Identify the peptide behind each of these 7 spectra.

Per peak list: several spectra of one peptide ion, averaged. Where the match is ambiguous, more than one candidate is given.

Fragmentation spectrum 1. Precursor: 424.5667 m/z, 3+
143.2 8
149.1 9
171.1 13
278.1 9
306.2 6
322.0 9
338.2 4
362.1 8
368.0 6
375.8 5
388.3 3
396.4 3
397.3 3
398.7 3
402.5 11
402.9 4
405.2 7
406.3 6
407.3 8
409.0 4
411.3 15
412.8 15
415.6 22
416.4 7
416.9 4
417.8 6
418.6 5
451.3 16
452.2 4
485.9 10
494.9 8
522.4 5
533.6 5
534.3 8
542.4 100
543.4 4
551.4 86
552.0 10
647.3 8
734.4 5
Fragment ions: 338.2 y2, 451.3 y3, 522.4 y4, 494.9 y8^2, 551.4 y9^2, 171.1 b2, 375.8 b7^2, 411.3 b8^2, 485.9 y8-H2O^2, 542.4 y9-H2O^2, 402.5 b8-H2O^2, 143.2 a2, 452.2 y3 isotope
Candidate: AVLNHNTAIYR
Confidence: 0.99

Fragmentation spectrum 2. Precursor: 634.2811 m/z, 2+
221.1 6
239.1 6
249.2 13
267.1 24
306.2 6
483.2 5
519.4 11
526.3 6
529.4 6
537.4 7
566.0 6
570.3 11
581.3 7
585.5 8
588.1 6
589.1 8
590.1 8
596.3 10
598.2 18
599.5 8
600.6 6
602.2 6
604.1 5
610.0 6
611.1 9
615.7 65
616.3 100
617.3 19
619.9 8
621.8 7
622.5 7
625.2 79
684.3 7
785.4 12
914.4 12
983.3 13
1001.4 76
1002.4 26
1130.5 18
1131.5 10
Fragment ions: 684.3 y6, 785.4 y7, 914.4 y8, 1001.4 y9, 1130.5 y10, 267.1 b2, 483.2 b4, 249.2 b2-H2O, 239.1 a2, 625.2 precursor-H2O^2, 1002.4 y9 isotope, 1131.5 y10 isotope
Candidate: HESETFSSTSR
Confidence: 0.99

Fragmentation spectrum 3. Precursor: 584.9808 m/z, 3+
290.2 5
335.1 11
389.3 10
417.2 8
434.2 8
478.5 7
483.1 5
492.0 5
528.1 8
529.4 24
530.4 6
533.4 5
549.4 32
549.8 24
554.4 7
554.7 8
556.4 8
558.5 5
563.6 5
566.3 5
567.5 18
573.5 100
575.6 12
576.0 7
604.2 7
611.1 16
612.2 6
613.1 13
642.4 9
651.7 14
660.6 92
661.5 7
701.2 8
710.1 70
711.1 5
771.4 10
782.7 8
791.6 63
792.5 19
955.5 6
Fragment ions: 529.4 y5, 642.4 y6, 771.4 y7, 955.5 y9, 478.5 y9^2, 611.1 y11^2, 660.6 y12^2, 710.1 y13^2, 791.6 y14^2, 528.1 y14^3, 335.1 b3, 434.2 b4, 492.0 b9^2, 556.4 b10^2, 613.1 b11^2, 417.2 b4-NH3, 530.4 y5 isotope
Candidate: GNYVVHQPSEIPTAIK
Confidence: 0.99

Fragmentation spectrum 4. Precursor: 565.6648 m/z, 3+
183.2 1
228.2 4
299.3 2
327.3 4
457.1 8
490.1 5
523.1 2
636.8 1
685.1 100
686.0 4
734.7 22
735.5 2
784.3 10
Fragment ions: 685.1 y13^2, 734.7 y14^2, 490.1 y14^3, 784.3 y15^2, 228.2 b3, 327.3 b4
Candidate: GAVVPLDEVARISGLAK
Confidence: 0.90

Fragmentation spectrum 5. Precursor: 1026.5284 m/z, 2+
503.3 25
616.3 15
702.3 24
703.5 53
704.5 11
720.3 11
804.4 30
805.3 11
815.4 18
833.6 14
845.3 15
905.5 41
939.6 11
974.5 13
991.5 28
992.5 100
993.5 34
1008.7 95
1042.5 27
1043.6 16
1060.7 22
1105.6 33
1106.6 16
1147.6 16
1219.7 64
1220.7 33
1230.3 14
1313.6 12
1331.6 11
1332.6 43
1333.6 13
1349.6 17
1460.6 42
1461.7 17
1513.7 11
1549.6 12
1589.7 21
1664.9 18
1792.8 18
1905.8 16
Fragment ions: 503.3 y4, 616.3 y5, 703.5 y6, 804.4 y7, 905.5 y8, 992.5 y9, 1105.6 y10, 1219.7 y11, 1332.6 y12, 1460.6 y14, 1589.7 y15, 845.3 y16^2, 720.3 b7, 833.6 b8, 1060.7 b10, 1147.6 b11, 1349.6 b13, 1549.6 b15, 1664.9 b16, 1792.8 b17, 1905.8 b18, 974.5 y9-H2O, 702.3 b7-H2O, 815.4 b8-H2O, 1042.5 b10-H2O, 1331.6 b13-H2O, 704.5 y6 isotope, 993.5 y9 isotope, 1043.6 b10-H2O isotope, 1106.6 y10 isotope, 1220.7 y11 isotope, 1333.6 y12 isotope, 1461.7 y14 isotope
Candidate: ESFVEGALNLSTTSLDQLK
Confidence: 0.99

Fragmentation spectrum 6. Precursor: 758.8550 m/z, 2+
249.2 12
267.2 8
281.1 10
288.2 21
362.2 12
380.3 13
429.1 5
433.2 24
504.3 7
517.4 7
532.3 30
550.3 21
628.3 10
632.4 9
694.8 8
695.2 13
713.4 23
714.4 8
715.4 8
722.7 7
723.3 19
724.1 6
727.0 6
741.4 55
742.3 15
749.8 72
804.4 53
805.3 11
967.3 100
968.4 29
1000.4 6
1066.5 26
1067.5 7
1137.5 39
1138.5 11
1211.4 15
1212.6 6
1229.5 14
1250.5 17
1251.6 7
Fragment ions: 288.2 y2, 517.4 y4, 632.4 y5, 804.4 y7, 967.3 y8, 1066.5 y9, 1137.5 y10, 1250.5 y11, 694.8 y12^2, 267.2 b2, 380.3 b3, 550.3 b5, 713.4 b6, 1000.4 b9, 1229.5 b11, 249.2 b2-H2O, 362.2 b3-H2O, 433.2 b4-H2O, 532.3 b5-H2O, 1211.4 b11-H2O, 749.8 precursor-H2O^2, 714.4 b6 isotope, 805.3 y7 isotope, 968.4 y8 isotope, 1067.5 y9 isotope, 1138.5 y10 isotope, 1251.6 y11 isotope
Candidate: EHIAVYGDDNDLR
Confidence: 0.99

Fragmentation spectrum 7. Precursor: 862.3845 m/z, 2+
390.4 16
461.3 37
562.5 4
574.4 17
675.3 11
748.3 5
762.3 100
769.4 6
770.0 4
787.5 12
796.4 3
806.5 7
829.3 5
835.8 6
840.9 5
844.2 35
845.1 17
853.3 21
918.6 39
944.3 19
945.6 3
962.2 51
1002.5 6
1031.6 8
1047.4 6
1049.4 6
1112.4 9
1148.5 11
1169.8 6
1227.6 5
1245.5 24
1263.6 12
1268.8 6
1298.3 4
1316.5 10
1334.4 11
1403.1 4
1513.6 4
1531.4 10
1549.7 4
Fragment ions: 390.4 y3, 461.3 y4, 574.4 y5, 675.3 y6, 762.3 y7, 918.6 y9, 1047.4 y10, 1148.5 y11, 806.5 b7, 962.2 b9, 1049.4 b10, 1263.6 b12, 1334.4 b13, 1549.7 b15, 944.3 b9-H2O, 1245.5 b12-H2O, 1316.5 b13-H2O, 853.3 precursor-H2O^2
Candidate: DSEDETEGVSTIASQR
Confidence: 0.99

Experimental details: The sample material stems from Schizosaccharomyces pombe. Fragmented using CID. The fragment scans are low resolution (about ±0.5 m/z).